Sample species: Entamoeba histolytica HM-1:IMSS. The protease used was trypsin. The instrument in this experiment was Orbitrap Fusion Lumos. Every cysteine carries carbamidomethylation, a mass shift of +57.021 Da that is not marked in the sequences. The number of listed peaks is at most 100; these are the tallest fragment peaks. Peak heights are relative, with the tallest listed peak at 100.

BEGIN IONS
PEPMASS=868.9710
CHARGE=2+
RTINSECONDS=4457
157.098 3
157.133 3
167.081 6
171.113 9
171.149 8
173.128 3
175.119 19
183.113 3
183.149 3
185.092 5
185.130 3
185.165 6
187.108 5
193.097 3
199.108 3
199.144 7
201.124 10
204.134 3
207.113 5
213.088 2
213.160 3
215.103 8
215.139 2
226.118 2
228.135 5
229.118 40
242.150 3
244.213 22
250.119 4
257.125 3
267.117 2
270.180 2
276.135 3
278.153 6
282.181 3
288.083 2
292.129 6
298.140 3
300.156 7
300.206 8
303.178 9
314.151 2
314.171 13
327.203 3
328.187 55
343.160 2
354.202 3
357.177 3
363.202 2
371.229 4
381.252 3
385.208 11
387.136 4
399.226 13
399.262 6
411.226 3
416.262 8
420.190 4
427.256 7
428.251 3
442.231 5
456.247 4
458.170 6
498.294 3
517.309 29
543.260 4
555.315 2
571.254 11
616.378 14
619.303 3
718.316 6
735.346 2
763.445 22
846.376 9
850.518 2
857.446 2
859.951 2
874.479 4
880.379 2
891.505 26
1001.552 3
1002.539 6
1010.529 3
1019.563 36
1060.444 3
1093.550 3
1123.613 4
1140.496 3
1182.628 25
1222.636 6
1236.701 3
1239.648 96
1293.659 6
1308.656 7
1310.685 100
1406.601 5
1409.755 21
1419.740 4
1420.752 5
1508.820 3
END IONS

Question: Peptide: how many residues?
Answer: It contains 15 residues.

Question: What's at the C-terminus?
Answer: Arginine [R].

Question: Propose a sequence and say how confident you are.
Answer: IDVVAGYQQFVTLQR
Confidence: 99%

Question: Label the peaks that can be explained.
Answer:
mz,ion
175.119,y1
303.178,y2
416.262,y3
517.309,y4
616.378,y5
763.445,y6
891.505,y7
1019.563,y8
1182.628,y9
1239.648,y10
1310.685,y11
1409.755,y12
1508.820,y13
229.118,b2
328.187,b3
427.256,b4
498.294,b5
555.315,b6
874.479,y7-17
1001.552,y8-18
1002.539,y8-17
1293.659,y11-17
201.124,a2
399.262,a4
171.113,internal VA
171.149,internal VV-28
187.108,internal DV-28
199.144,internal VV
215.103,internal DV
215.139,internal TL
228.135,internal VAG
242.150,internal LQ
257.125,internal QQ
270.180,internal VVA
276.135,internal QF
292.129,internal YQ
314.171,internal DVV
327.203,internal VVAG
385.208,internal DVVA
420.190,internal YQQ

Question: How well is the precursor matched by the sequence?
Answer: m/z (calc) = 868.9701; error = +1.0 ppm.

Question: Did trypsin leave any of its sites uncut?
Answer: No missed sites.

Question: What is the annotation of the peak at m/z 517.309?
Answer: The identity of the m/z 517.309 peak is y4: the last 4 residues (TLQR), charge 1+.